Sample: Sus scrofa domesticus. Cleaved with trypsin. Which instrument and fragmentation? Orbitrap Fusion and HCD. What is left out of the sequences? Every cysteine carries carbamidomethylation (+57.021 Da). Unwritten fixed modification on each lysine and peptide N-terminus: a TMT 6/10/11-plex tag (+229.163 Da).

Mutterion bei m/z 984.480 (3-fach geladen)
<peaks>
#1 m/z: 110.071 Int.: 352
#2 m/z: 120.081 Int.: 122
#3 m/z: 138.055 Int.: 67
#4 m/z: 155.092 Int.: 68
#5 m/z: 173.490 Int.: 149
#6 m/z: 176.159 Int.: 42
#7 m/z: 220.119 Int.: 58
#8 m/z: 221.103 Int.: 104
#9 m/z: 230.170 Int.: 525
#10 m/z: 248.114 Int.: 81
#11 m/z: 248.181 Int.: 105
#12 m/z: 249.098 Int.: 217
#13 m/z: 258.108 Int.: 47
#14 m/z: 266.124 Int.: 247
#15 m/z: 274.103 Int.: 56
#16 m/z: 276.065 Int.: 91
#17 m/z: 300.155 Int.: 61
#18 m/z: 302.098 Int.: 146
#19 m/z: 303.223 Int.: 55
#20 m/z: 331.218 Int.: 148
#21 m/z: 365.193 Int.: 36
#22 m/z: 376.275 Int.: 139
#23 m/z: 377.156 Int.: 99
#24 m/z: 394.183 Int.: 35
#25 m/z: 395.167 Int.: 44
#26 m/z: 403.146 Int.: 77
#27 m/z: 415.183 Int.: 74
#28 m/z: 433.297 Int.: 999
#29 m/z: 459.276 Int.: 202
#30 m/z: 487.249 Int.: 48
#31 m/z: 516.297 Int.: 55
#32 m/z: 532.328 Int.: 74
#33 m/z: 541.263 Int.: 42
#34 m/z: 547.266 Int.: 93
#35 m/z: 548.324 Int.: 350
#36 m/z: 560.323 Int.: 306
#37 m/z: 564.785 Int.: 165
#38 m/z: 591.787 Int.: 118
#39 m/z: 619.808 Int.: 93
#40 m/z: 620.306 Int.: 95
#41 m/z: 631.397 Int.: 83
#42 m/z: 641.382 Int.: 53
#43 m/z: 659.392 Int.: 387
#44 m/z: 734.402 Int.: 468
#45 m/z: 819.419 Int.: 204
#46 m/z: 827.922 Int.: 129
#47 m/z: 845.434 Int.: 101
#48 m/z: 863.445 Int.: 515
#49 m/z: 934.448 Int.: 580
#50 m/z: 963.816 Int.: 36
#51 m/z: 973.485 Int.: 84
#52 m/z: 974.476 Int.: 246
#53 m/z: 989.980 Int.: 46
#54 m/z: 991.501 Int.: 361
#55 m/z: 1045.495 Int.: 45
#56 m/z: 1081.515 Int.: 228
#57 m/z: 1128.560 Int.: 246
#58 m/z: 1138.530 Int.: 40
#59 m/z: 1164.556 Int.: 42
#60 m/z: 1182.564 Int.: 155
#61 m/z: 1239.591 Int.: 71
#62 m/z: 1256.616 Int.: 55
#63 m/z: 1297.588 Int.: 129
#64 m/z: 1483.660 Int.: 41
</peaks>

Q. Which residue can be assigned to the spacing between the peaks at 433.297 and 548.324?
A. The gap amounts to 115.027; the matching residue is aspartate (D) at residue mass 115.027.

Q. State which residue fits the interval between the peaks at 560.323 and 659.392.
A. The interval measures 99.069 and matches valine (V), residue mass 99.068.

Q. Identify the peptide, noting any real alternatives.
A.
1. TQTVCDFTN[+0.9840]GELVQHQEWDGK - 99%

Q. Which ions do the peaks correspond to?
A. immonium H (110.071) | immonium F (120.081) | intact tag (230.170) | QE internal (258.108) | QH internal (266.124) | TN[+0.9840]G internal (274.103) | CD internal (276.065) | GEL internal (300.155) | N[+0.9840]GE internal (302.098) | a1 (303.223) | b1 (331.218) | VQH internal (365.193) | y1 (376.275) | HQE-H2O internal (377.156) | QHQ internal (394.183) | HQE internal (395.167) | TN[+0.9840]GE internal (403.146) | N[+0.9840]GEL internal (415.183) | y2 (433.297) | b2 (459.276) | y6-H2O++ (487.249) | a3 (532.328) | y3 (548.324) | b3 (560.323) | y7++ (564.785) | y8-H2O++ (619.808) | y8-NH3++ (620.306) | a4 (631.397) | b4-H2O (641.382) | b4 (659.392) | y4 (734.402) | b5 (819.419) | y12++ (827.922) | y5-H2O (845.434) | y5 (863.445) | b6 (934.448) | y6-H2O (973.485) | y6-NH3 (974.476) | y6 (991.501) | b7 (1081.515) | y7 (1128.560) | b8-H2O (1164.556) | b8 (1182.564) | y8-NH3 (1239.591) | y8 (1256.616) | b9 (1297.588) | b11 (1483.660)

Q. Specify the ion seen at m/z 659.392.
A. The peak at m/z 659.392 belongs to b4, i.e. the first 4 residues (TQTV), charge 1+.

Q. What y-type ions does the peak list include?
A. y1, y2, y3, y4, y5, y6, y7, y8 and y12.

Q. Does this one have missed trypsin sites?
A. None were missed.